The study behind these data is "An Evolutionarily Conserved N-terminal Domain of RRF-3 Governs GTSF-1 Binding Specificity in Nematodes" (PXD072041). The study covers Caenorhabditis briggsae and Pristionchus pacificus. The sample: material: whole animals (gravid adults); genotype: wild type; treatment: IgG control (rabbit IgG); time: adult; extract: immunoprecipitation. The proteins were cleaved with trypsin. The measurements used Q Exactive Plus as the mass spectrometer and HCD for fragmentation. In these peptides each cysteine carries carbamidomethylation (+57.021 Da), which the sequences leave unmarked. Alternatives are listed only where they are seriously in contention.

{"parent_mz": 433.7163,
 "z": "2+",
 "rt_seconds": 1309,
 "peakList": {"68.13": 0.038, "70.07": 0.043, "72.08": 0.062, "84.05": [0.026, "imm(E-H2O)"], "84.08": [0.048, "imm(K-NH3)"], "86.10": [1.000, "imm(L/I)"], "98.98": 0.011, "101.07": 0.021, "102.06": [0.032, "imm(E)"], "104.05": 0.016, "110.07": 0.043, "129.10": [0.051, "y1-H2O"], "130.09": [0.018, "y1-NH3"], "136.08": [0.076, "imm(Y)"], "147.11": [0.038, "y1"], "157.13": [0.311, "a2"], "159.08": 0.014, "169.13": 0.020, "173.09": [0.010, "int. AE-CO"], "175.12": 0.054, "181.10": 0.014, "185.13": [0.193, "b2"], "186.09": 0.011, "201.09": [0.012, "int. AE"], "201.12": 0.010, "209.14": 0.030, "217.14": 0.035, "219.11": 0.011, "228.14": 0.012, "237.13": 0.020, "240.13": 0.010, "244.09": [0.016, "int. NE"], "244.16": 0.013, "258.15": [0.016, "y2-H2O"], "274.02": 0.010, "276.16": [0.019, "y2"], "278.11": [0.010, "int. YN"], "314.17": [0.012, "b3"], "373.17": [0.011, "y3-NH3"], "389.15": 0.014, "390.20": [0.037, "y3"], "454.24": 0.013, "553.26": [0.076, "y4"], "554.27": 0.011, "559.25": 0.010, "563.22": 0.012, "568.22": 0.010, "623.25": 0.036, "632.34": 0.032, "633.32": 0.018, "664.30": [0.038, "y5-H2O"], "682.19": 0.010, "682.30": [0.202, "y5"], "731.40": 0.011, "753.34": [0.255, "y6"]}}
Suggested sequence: LAEYNEK, probability 0.99
Molecular formula: C38H59N9O14; Error: -0.1 ppm; Intensity explained: 79%; Protein's organism: Pristionchus pacificus; Order not shown by the fragments: none